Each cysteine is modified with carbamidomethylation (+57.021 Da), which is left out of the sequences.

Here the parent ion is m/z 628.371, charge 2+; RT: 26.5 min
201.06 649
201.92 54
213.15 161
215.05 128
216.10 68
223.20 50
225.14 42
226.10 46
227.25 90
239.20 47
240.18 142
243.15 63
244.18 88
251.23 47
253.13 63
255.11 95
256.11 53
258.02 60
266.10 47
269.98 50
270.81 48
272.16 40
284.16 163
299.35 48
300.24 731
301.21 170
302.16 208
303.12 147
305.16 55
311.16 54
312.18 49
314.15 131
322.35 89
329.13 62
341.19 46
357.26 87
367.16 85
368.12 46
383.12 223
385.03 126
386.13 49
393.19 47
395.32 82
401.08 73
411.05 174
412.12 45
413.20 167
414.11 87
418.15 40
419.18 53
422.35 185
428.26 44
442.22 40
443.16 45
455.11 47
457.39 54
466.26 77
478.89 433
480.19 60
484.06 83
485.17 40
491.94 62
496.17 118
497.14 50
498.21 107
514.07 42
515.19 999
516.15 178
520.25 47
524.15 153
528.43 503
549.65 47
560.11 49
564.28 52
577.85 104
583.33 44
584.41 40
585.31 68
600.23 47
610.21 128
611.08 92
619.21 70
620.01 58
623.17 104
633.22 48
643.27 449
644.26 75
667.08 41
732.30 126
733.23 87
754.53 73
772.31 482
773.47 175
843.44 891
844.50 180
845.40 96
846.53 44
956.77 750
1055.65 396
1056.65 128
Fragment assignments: y4 (418.15) | y5 +P (515.19) | y6 +K (643.27) | y6++ (322.35) | y7 +E (772.31) | y8 +A (843.44) | y8++ (422.35) | y9 +L (956.77) | y9++ (478.89) | y10 +V (1055.65) | y10++ (528.43) | y11++ +V (577.85) | b2 +TV (201.06) | b3 +V (300.24) | b4 +L (413.20) | b5 +A (484.06) | y2-NH3 (215.05) | y3-NH3 (314.15) | y5-NH3 (498.21) | b4-H2O (395.32) | b5-H2O (466.26) | a3 (272.16) | y5 isotope (516.15) | y6 isotope (644.26) | y7 isotope (773.47) | y8 isotope (844.50) | y10 isotope (1056.65)
Best hit: TVVLAEKPSVGR
Conf.: 99%
Calculated mass: 1254.7296 Da | Cleavages seen: 8 of 11 | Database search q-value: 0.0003 | Protein: DNA topoisomerase 3 (topB, P96583) | Residues: 4-15 | Protein's organism: Bacillus subtilis | Observed mass: 1254.727 Da | Order taken from the database: S9-R12

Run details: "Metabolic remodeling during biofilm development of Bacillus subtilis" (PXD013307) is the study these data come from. Source species: Bacillus subtilis subsp. subtilis NCIB 3610 = ATCC 6051 = DSM 10. Conditions of this sample: strain: NCIB 3610; material: pellicle biofilm cells; time: 28 h. Proteins were digested with trypsin. Acquired with HCD fragmentation. Fragment m/z values are accurate only to about 0.5.